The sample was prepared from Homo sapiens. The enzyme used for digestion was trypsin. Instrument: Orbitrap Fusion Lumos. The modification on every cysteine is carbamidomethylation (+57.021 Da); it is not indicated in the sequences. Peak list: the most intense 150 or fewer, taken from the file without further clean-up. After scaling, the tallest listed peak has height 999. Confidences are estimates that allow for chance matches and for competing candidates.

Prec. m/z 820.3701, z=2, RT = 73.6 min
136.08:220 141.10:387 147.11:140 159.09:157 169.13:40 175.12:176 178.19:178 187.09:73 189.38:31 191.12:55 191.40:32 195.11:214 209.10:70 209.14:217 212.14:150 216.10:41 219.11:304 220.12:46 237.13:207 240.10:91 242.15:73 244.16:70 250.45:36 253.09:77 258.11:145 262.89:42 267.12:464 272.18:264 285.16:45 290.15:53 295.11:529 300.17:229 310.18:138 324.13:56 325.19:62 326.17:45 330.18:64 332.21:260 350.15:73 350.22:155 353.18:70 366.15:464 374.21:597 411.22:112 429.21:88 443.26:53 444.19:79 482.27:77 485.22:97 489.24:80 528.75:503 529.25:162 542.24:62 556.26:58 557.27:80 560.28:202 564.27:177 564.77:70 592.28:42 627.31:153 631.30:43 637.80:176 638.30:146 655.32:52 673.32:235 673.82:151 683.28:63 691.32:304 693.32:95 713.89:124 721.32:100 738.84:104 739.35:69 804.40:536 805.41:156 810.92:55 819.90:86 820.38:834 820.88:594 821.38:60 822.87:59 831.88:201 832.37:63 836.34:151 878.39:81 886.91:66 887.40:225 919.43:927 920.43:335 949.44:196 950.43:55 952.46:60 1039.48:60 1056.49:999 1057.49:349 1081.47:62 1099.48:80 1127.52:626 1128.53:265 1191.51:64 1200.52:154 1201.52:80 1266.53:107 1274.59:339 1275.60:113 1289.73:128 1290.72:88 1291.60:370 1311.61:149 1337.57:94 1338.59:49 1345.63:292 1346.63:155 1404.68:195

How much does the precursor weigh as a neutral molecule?
1638.726 Da, the result of (m/z minus 1.00728) times 2.

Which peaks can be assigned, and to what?
y1 +R 175.12
y3 +AQ 374.21
y4 +D 489.24
y5 +A 560.28
y6 +M 691.32
y7 +L 804.40
y8 +D 919.43
y9 +H 1056.49
y9^2+ 528.75
y10 +A 1127.52
y10^2+ 564.27
y11 +F 1274.59
y11^2+ 637.80
y12 +A 1345.63
y12^2+ 673.32
y13^2+ +M 738.84
b2 +YM 295.11
b3 +A 366.15
b6 +FAH 721.32
b7 +D 836.34
b11 1266.53
b12 +A 1337.57
a2 267.12
a6 693.32
int AF-CO 191.12
int AH 209.10
int AF 219.11
int HD 253.09
int ADA 258.11
int AFA 290.15
int AHD 324.13
int MAF 350.15
imm Y 136.08
int AF isotope 220.12
y9^2+ isotope 529.25
y10^2+ isotope 564.77
y11^2+ isotope 638.30
y12^2+ isotope 673.82
y13^2+ isotope 739.35
y7 isotope 805.41
y8 isotope 920.43
y9 isotope 1057.49
y10 isotope 1128.53
y11 isotope 1275.60
y12 isotope 1346.63

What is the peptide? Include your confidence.
1. YMAFAHDLMADAQR, probability 99%
Further peaks fit a co-eluting peptide: IWEQIQPDLHTNDECVATYK, charge 3, m/z 820.72; its peaks: y1 147.11, b2 300.17, y2 310.18, y3 411.22, b3 429.21, b4 557.27, y9 1099.48, y10 1200.52